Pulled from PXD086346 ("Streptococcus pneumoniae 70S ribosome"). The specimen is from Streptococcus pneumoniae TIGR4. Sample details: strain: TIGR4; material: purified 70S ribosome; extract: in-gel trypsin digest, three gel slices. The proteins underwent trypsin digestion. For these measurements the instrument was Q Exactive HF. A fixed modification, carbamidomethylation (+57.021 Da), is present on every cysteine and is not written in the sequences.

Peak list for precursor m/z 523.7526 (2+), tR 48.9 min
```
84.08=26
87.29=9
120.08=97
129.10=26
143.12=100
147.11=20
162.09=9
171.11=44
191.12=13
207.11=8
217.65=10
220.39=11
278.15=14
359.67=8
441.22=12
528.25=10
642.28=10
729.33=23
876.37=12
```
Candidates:
- VAFSNSYMK [high, 99%]
Elemental formula: C47H71N11O14S
Calculated mass: 1045.4903 Da
Precursor error: +0.4 ppm
Bond coverage: 6 of 8
Protein's organism: Streptococcus pneumoniae
Measured neutral mass: 1045.491 Da
Order not fixed by the main ion series: V1-A2, S4-N5
What each peak is: a2+ (143.12) | imm(F) (120.08) | b2+ (171.11) | imm(K-NH3) (84.08) | y1-H2O+ (129.10) | y6+ (729.33) | y1+ (147.11) | y2+ (278.15) | y7+ (876.37) | y3+ (441.22) | y4+ (528.25)